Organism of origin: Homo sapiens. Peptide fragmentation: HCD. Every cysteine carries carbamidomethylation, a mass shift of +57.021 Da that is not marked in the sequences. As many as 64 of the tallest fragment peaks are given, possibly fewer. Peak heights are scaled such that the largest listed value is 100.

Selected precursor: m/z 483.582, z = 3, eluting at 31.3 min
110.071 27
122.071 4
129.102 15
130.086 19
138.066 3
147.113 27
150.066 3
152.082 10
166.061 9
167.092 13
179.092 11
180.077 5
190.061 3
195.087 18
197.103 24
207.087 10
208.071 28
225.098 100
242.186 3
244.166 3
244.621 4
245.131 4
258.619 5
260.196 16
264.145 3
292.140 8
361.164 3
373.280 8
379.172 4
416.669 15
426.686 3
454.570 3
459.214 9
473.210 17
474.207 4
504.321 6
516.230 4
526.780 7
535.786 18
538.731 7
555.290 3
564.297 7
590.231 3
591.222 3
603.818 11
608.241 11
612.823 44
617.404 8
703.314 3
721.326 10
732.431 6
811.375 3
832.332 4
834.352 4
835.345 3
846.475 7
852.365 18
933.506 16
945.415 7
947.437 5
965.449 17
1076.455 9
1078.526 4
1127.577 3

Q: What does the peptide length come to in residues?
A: 13 residues.

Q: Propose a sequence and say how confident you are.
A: SHPGHSNN(+0.98)LMLIK (0.95)

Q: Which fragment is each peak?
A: 147.113: y1, 260.196: y2, 373.280: y3, 504.321: y4, 617.404: y5, 732.431: y6, 846.475: y7, 933.506: y8, 535.786: y9++, 1127.577: y10, 564.297: y10++, 612.823: y11++, 454.570: y12+++, 225.098: b2, 379.172: b4, 516.230: b5, 258.619: b5++, 832.332: b8, 416.669: b8++, 945.415: b9, 473.210: b9++, 1076.455: b10, 538.731: b10++, 129.102: y1-H2O, 130.086: y1-NH3, 242.186: y2-H2O, 526.780: y9-H2O++, 555.290: y10-H2O++, 603.818: y11-H2O++, 207.087: b2-H2O, 361.164: b4-H2O, 197.103: a2, 167.092: int GH-CO, 195.087: int GH, 245.131: int LM, 292.140: int HPG, 608.241: int PGHSNN(+0.98), 110.071: imm(H)